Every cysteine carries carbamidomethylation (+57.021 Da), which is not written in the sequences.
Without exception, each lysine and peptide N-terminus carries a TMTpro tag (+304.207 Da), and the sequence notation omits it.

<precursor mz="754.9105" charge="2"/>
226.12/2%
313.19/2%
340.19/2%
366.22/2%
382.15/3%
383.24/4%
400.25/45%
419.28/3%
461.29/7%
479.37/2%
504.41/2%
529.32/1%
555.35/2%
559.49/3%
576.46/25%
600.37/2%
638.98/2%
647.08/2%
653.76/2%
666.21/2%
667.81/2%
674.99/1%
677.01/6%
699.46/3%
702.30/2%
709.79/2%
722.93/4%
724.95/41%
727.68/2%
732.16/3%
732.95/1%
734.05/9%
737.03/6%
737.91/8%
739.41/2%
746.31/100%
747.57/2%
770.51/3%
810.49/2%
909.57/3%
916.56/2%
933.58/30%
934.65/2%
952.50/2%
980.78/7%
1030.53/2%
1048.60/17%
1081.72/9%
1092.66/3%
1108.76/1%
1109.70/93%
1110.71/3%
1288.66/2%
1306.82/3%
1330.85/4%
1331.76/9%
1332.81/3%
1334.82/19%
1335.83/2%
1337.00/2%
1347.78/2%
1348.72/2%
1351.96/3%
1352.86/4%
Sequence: RDYAVAEPQR
Chance of being right: 99%
PTMs: only the fixed ones
Cleavages seen: 8 of 9
Measured neutral mass: 1507.806 Da
Labelled peaks: 746.31 parent-H2O++, 1109.70 b7+, 400.25 y3+, 933.58 y8+, 576.46 b2+, 1334.82 b9+, 1048.60 y9+, 1081.72 a7+, 461.29 b1+, 980.78 b6+, 383.24 y3-NH3+, 1110.71 b7+ iso1, 1306.82 a9+, 909.57 b5+, 1092.66 b7-NH3+, 559.49 b2-NH3+, 770.51 y7+, 699.46 y6+, 600.37 y5+, 739.41 b3+, 555.35 b7++, 934.65 y8+ iso1, 810.49 b4+, 1335.83 b9+ iso1, 529.32 y4+

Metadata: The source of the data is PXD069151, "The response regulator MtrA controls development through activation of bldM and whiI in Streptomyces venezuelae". The sample material stems from Streptomyces venezuelae. Sample conditions: strain: NRRL B-65442; material: mycelium from agar colonies; time: 5 days; mixed channels: wild type and mtrA deletion, each on MYM agar and R2YE agar; genome: NZ_CP018074.1. Enzyme used for proteolysis: trypsin. Mass spectrometer Orbitrap Eclipse, fragmentation CID. MS2 resolution: low (0.5 m/z tolerance).